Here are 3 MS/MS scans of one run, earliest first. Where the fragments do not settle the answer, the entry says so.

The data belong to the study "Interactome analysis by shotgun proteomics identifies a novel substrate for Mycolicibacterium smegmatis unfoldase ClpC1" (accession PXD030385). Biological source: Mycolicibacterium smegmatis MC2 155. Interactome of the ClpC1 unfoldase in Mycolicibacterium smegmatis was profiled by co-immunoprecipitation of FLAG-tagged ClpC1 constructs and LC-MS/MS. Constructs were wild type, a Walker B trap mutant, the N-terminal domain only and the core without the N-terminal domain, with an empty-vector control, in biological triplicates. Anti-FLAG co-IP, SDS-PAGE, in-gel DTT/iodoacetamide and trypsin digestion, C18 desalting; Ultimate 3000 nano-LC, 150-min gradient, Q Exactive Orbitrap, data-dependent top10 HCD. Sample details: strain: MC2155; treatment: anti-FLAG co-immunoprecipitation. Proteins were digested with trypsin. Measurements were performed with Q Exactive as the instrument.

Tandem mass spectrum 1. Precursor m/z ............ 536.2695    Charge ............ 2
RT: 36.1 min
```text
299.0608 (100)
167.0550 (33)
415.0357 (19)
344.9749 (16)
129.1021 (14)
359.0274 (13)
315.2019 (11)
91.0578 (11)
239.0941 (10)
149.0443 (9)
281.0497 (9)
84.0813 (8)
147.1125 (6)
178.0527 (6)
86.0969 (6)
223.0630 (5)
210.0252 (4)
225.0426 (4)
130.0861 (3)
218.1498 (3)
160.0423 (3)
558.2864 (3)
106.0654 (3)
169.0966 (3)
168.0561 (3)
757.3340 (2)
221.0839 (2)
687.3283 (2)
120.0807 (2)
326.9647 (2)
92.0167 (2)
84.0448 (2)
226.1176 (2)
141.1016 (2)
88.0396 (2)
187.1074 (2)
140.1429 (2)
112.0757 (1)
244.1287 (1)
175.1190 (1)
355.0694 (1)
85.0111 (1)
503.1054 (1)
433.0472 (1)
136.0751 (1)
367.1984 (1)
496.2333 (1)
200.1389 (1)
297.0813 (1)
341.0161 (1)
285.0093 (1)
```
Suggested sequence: [Formyl]-IDKEGADPAK
Certainty: weak, 40%
Next best: none in contention
Peaks accounted for: immonium E-H2O at 84.0448; immonium K-NH3 at 84.0813; immonium L/I at 86.0969; immonium D at 88.0396; y1-H2O+ at 129.1021; y1-NH3+ at 130.0861; y1+ at 147.1125; y2-H2O+ at 200.1389; y2+ at 218.1498; y3+ at 315.2019; b3-H2O+ at 367.1984; y6+ at 558.2864; y7+ at 687.3283; b7+ at 757.3340

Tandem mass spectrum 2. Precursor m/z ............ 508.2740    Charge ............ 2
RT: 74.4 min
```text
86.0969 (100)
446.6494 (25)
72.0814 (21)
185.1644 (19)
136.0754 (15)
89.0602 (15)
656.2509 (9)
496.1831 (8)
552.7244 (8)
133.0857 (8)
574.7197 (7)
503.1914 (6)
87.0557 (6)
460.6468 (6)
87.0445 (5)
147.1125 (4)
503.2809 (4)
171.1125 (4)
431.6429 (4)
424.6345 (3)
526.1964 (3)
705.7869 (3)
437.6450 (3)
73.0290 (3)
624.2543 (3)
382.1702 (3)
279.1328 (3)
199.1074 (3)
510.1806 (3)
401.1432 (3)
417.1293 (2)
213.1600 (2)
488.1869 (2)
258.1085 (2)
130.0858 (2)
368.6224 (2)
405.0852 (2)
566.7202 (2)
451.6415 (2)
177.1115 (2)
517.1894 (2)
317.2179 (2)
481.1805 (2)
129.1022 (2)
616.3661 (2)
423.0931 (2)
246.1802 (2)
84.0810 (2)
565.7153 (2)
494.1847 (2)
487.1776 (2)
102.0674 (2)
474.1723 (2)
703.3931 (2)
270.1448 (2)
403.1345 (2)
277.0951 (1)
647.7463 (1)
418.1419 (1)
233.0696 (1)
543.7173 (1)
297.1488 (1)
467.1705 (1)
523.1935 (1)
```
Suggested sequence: [Formyl]-GLNSLADAVK
Certainty: moderate, 75%
Next best: none in contention
Peaks accounted for: immonium V at 72.0814; immonium K-NH3 at 84.0810; immonium L/I at 86.0969; immonium N at 87.0557; y1-H2O+ at 129.1022; y1-NH3+ at 130.0858; y1+ at 147.1125; a2+ at 171.1125; b2+ at 199.1074; y2+ at 246.1802; internal-ADA at 258.1085; y3+ at 317.2179; b4-H2O+ at 382.1702; y5+ at 503.2809; y6+ at 616.3661; y7+ at 703.3931

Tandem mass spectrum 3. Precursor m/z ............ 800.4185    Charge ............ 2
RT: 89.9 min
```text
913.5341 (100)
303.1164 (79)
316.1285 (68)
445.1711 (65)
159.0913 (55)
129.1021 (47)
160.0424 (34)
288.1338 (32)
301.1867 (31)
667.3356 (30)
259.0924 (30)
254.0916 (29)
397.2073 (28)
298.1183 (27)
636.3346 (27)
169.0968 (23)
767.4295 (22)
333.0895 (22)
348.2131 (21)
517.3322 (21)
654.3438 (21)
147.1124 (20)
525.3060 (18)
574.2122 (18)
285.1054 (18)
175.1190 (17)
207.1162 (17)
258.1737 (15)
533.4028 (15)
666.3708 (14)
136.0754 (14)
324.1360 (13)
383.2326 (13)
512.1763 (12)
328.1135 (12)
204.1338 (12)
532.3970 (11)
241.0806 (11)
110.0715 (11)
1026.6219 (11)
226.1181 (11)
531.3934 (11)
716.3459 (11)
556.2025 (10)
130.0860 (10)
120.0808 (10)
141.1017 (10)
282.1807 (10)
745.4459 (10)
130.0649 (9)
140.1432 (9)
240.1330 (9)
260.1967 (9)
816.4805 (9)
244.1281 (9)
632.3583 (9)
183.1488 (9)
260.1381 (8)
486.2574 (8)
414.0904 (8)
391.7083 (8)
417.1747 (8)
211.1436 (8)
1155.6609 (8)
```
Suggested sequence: [Formyl]-TWEEIPALDKELK
Certainty: strong, 90%
Next best: none in contention
Peaks accounted for: y1-H2O+ at 129.1021; y1-NH3+ at 130.0860; y1+ at 147.1124; immonium W at 159.0913; y2+ at 260.1967; internal-IPA at 282.1807; a2+ at 288.1338; b2-H2O+ at 298.1183; b2+ at 316.1285; internal-PALD at 397.2073; a3+ at 417.1747; b3+ at 445.1711; internal-LDKE at 486.2574; y4+ at 517.3322; internal-PALDK at 525.3060; b4-H2O+ at 556.2025; b4+ at 574.2122; y5+ at 632.3583; internal-PALDKE at 654.3438; y6+ at 745.4459; y7+ at 816.4805; y8+ at 913.5341; y9+ at 1026.6219; y10+ at 1155.6609